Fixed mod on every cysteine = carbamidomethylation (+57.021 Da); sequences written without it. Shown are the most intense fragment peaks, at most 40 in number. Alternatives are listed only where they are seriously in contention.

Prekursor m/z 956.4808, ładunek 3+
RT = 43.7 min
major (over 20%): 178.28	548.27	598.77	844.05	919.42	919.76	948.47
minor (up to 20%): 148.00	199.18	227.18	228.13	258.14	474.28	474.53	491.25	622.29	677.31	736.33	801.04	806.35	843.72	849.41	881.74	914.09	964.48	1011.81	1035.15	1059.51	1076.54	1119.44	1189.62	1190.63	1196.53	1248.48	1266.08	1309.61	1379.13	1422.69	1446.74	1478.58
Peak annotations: 491.25: y4, 622.29: y5, 736.33: y6, 849.41: y7, 948.47: y8, 1076.54: y9, 1189.62: y10, 1196.53: b11, 598.77: b11++, 1309.61: b12, 1422.69: b13, 258.14: y2-NH3, 1059.51: y9-NH3, 1190.63: y10 iso1
Proposed peptides:
1) QNSTHTAQQAELIQQLQVLNMDTQK (high, 90%)
Modifications: none; Molecular formula: C119H199N37O43S; Error: -1.3 ppm; Cleavages seen: 10 of 24; Measured neutral mass: 2866.421 Da

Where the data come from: The study's record names Homo sapiens and Mus musculus. Sample conditions: genotype: JMJD5 wild type. Proteolytic enzyme: trypsin. MS instrument: Orbitrap Fusion Lumos | fragmentation: HCD.